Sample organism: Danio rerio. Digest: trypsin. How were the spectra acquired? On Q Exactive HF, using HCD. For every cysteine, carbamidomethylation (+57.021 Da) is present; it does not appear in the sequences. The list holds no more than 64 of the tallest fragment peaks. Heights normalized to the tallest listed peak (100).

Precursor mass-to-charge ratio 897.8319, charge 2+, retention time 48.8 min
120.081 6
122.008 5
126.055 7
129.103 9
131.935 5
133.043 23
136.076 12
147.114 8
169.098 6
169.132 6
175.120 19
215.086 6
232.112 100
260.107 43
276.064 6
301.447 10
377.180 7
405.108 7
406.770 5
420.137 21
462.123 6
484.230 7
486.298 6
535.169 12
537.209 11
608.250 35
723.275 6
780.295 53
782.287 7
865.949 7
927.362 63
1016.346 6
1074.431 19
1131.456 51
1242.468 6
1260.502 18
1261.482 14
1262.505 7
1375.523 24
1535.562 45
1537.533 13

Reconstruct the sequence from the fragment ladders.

The precursor at m/z 897.8319 with charge 2+ has a neutral mass of 1793.649 Da.

Take water plus a proton (19.018) as the start and read the y series from the C-terminus:
y1 175.120: +156.102 = R
y3 377.180: +202.060 = maybe A + M, or D + S; order not shown
y4 537.209: +160.029 = C(+57.02)
y5 608.250: +71.041 = A
y6 723.275: +115.025 = D
y7 780.295: +57.020 = G
y8 927.362: +147.067 = F
y9 1074.431: +147.069 = F
y10 1131.456: +57.025 = G
y11 1260.502: +129.046 = E
y12 1375.523: +115.021 = D
y13 1535.562: +160.039 = C(+57.02)
From the final y ion to the whole peptide (MH+): 259.09 = maybe C(+57.02) + V, or M + Q; order not shown

b series, reading in from the N-terminus, initial value a proton (1.007):
b2 260.107: +259.100 = maybe C(+57.02) + V, or M + Q; order not shown
b3 420.137: +160.030 = C(+57.02)
b4 535.169: +115.032 = D

The steps fix {259.100}CDEGFFGDAC{202.060}R, where a mass stands for residues that they leave open.

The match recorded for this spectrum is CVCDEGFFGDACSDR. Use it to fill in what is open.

259.100 = C(+57.02)V (calculated 259.099)
202.060 = SD (calculated 202.059)
Peptide mass: 1793.644 Da (calculated).

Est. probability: 99%
Fragment ions:
- imm(F), 120.081
- a1, 133.043
- y1, 175.120
- a2, 232.112
- b2, 260.107
- int(CD), 276.064
- y3, 377.180
- int(CDE), 405.108
- b3, 420.137
- b4, 535.169
- y4, 537.209
- y5, 608.250
- y6, 723.275
- y7, 780.295
- y8, 927.362
- y9, 1074.431
- y10, 1131.456
- y11, 1260.502
- y12, 1375.523
- y13, 1535.562